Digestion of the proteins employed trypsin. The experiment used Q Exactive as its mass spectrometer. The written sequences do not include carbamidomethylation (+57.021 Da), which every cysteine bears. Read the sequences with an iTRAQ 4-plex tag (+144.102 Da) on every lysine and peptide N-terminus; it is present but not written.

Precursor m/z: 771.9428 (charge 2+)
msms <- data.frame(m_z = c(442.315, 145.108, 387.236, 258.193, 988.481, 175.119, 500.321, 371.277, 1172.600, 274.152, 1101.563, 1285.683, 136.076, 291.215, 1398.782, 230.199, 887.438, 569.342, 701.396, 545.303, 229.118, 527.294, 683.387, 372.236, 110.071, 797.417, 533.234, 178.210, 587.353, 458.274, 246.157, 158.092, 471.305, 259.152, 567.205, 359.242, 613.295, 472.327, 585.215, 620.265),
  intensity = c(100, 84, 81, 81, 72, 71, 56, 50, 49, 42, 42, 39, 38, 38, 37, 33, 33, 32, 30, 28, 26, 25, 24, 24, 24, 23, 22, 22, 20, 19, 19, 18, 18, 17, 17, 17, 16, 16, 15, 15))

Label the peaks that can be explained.
175.119 -> y1 +R, 246.157 -> y2 +A, 887.438 -> y8, 988.481 -> y9 +T, 1101.563 -> y10 +I, 1172.600 -> y11 +A, 1285.683 -> y12 +L, 258.193 -> b1 +L, 371.277 -> b2 +L, 442.315 -> b3 +A, 158.092 -> y1-NH3, 230.199 -> a1, 145.108 -> whole tag

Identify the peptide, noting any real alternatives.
{"LLAITGEQAQQAR": 0.99}

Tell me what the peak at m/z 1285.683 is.
m/z 1285.683, ion y12, the last 12 residues (LAITGEQAQQAR), charge 1+.